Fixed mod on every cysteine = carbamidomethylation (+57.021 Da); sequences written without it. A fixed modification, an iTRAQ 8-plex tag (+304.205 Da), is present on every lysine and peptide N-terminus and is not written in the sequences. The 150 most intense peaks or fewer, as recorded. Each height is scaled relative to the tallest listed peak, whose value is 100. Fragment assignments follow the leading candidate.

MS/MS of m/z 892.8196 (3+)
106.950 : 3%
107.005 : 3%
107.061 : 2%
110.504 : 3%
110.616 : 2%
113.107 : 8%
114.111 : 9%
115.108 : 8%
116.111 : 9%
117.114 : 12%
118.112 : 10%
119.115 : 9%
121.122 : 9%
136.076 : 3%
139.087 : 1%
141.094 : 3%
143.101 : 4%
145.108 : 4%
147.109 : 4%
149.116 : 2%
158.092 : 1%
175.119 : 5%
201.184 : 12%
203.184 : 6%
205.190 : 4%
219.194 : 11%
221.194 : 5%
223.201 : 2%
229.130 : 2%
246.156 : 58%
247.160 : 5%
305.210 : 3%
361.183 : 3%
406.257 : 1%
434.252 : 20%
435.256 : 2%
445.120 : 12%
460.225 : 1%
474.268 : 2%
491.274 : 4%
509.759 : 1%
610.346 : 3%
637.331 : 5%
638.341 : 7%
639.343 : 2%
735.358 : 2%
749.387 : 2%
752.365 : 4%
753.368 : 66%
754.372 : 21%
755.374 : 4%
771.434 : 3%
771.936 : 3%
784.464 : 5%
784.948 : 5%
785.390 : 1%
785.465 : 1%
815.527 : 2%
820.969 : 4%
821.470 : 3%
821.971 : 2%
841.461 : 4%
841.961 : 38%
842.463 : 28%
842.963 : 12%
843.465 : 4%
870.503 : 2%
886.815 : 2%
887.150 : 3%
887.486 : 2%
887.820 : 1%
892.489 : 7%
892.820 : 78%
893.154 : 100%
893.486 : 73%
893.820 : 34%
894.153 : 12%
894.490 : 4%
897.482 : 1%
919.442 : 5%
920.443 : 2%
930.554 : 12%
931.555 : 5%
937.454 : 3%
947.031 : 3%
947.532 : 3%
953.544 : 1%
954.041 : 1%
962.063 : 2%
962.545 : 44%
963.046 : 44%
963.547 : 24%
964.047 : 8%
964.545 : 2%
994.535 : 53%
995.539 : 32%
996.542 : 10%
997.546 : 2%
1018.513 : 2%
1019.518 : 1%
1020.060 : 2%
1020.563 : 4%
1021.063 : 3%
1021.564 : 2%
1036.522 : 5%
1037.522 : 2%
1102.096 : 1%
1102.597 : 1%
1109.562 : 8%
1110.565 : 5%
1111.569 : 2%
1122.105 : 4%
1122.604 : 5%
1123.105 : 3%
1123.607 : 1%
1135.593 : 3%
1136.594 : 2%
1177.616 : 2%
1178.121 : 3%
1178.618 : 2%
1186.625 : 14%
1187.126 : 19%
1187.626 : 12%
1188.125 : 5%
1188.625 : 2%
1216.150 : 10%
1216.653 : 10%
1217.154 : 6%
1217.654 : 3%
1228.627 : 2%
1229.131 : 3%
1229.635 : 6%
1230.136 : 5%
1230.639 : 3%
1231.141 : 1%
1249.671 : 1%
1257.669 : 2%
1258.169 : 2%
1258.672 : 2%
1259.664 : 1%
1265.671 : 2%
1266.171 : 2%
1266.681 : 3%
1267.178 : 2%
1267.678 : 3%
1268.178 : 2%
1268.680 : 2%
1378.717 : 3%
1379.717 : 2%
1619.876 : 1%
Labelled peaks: 113.107 [reporter]; 114.111 [reporter]; 115.108 [reporter]; 116.111 [reporter]; 117.114 [reporter]; 118.112 [reporter]; 119.115 [reporter]; 121.122 [reporter]; 136.076 [imm Y]; 158.092 [y1-NH3]; 175.119 [y1]; 229.130 [y2-NH3]; 246.156 [y2]; 247.160 [y2 isotope]; 305.210 [cleaved tag]; 361.183 [y3]; 406.257 [a1]; 434.252 [b1]; 435.256 [b1 isotope]; 474.268 [y4]; 491.274 [b2]; 610.346 [a3]; 637.331 [y5]; 638.341 [b3]; 639.343 [b3 isotope]; 735.358 [b4-H2O]; 749.387 [int PLFYLD]; 753.368 [b4]; 754.372 [b4 isotope]; 755.374 [b4 2nd isotope]; 771.434 [y10++]; 771.936 [y10++ isotope]; 815.527 [int PSVVK]; 820.969 [y11++]; 821.470 [y11++ isotope]; 821.971 [y11++ 2nd isotope]; 841.961 [b10++]; 842.463 [b10++ isotope]; 842.963 [b10++ 2nd isotope]; 843.465 [b10++ 3rd isotope]; 870.503 [y12++]; 886.815 [parent-H2O+++]; 887.150 [parent-H2O+++ isotope]; 887.486 [parent-H2O+++ 2nd isotope]; 887.820 [parent-H2O+++ 3rd isotope]; 892.820 [parent+++]; 893.154 [parent+++ isotope]; 893.486 [parent+++ 2nd isotope]; 893.820 [parent+++ 3rd isotope]; 897.482 [y7]; 919.442 [b6-H2O]; 920.443 [b6-H2O isotope]; 930.554 [int PSVVKD]; 931.555 [int PSVVKD isotope]; 937.454 [b6]; 947.031 [b12++]; 947.532 [b12++ isotope]; 953.544 [y14-H2O++]; 954.041 [y14-H2O++ isotope]; 962.545 [y14++]; 963.046 [y14++ isotope]; 963.547 [y14++ 2nd isotope]; 964.047 [y14++ 3rd isotope]; 994.535 [y8]; 995.539 [y8 isotope]; 996.542 [y8 2nd isotope]; 997.546 [y8 3rd isotope]; 1018.513 [b7-H2O]; 1019.518 [b7-H2O isotope]; 1020.060 [y15++]; 1020.563 [b13++]; 1021.063 [b13++ isotope]; 1021.564 [b13++ 2nd isotope]; 1036.522 [b7]; 1037.522 [b7 isotope]; 1102.096 [b14++]; 1102.597 [b14++ isotope]; 1109.562 [y9]; 1110.565 [y9 isotope]; 1111.569 [y9 2nd isotope]; 1122.105 [y17++]; 1122.604 [y17++ isotope]; 1123.105 [y17++ 2nd isotope]; 1123.607 [y17++ 3rd isotope]; 1135.593 [b8]; 1136.594 [b8 isotope]; 1216.150 [b16++]; 1216.653 [b16++ isotope]; 1217.154 [b16++ 2nd isotope]; 1217.654 [b16++ 3rd isotope]
ID: EGFDPSVVKDPLFYLDAR
Estimated confidence: 99%
Modifications: only the fixed ones | Calculated monoisotopic mass: 2675.4420 Da | Precursor mass error: -1.9 ppm | Intensity explained: 81% | Neutral mass: 2675.437 Da | Residues whose order the peaks leave open: P5-S6

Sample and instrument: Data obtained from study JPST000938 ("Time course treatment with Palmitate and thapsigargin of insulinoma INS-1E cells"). This sample is of Rattus rattus origin. Recorded for this sample: material: INS-1E insulinoma cells; strain: INS-1E. Proteins were proteolysed with trypsin. Instrument and fragmentation method: LTQ Orbitrap Velos, HCD.